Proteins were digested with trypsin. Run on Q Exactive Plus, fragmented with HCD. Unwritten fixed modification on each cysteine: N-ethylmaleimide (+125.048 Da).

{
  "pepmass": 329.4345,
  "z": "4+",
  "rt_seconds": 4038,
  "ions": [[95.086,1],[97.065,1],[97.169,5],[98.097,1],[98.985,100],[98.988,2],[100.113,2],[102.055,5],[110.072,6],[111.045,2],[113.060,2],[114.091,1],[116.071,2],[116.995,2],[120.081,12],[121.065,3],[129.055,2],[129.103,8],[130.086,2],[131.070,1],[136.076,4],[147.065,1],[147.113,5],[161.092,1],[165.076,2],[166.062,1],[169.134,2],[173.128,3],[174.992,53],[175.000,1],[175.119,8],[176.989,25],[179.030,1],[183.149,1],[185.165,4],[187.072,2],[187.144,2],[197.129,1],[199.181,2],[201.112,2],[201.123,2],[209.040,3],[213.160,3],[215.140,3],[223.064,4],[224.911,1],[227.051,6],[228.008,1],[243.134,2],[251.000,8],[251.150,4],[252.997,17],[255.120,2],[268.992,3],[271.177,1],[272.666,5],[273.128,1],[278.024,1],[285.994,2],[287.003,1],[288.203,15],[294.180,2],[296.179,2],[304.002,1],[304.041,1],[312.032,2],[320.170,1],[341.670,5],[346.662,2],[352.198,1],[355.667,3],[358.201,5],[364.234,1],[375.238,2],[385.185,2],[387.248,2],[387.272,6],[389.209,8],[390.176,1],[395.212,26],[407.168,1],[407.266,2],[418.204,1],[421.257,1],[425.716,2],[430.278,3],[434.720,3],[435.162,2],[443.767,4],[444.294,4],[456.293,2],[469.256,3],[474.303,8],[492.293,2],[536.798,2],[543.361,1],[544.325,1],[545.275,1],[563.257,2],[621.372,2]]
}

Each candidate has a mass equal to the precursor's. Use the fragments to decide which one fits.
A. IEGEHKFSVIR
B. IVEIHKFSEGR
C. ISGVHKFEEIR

Candidate A, IEGEHKFSVIR. Matching b and y ions: 11 for A, 2 for B and 4 for C.

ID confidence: 0.99
Assigned peaks: 175.12 -> y1, 288.20 -> y2, 387.27 -> y3, 474.30 -> y4, 621.37 -> y5, 375.24 -> y6(2+), 443.77 -> y7(2+), 296.18 -> y7(3+), 536.80 -> y9(2+), 358.20 -> y9(3+), 243.13 -> b2, 271.18 -> y2-NH3, 456.29 -> y4-H2O, 215.14 -> a2, 102.06 -> Imm-E, 110.07 -> Imm-H, 120.08 -> Imm-F